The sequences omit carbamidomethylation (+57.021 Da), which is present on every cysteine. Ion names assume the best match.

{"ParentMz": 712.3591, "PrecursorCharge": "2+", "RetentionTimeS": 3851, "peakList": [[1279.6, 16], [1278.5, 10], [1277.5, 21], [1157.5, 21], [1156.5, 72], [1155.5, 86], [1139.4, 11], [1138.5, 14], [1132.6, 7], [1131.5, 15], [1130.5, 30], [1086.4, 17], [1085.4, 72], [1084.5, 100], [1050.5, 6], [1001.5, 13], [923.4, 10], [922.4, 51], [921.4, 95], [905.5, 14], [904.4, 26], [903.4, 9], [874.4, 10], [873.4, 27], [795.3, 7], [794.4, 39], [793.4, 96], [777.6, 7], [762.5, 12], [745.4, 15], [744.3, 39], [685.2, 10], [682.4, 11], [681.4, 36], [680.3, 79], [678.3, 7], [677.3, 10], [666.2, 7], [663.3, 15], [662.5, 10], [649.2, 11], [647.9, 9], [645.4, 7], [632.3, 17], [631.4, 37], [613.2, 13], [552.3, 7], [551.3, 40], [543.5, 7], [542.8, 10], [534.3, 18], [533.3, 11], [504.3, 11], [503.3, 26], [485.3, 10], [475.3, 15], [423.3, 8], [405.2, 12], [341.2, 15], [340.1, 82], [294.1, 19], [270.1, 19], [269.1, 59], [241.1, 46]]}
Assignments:
294.1 y2
423.3 y3
551.3 y4
680.3 y5
793.4 y6
921.4 y7
1084.5 y8
542.8 y8++
1155.5 y9
269.1 b2
340.1 b3
503.3 b4
631.4 b5
744.3 b6
873.4 b7
1001.5 b8
1130.5 b9
1277.5 b10
405.2 y3-H2O
533.3 y4-H2O
903.4 y7-H2O
904.4 y7-NH3
1138.5 y9-NH3
485.3 b4-H2O
613.2 b5-H2O
241.1 a2
475.3 a4
504.3 b4 isotope
552.3 y4 isotope
632.3 b5 isotope
681.4 y5 isotope
745.4 b6 isotope
794.4 y6 isotope
874.4 b7 isotope
905.5 y7-NH3 isotope
922.4 y7 isotope
1085.4 y8 isotope
1131.5 b9 isotope
1139.4 y9-NH3 isotope
1156.5 y9 isotope
1278.5 b10 isotope
Putative peptide: (+26.02)-ELAYQIEQEFK
How sure: 90%
Modified residues: an acetaldehyde adduct on the N-terminus
Calculated mass: 1422.7031 Da
Matched intensity: 84%
Backbone bonds with an ion: 9 of 10
Source protein: RNA helicase (TCDM_04204, V5B1V6)
Observed mass: 1422.704 Da
Residues the ladder does not order: E1-L2

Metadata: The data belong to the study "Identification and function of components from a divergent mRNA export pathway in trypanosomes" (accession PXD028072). Origin (species): Trypanosoma cruzi Dm28c. enzyme=trypsin. Acquisition instrument: LTQ Orbitrap XL ETD. Expect fragment mass errors of up to 0.5 m/z.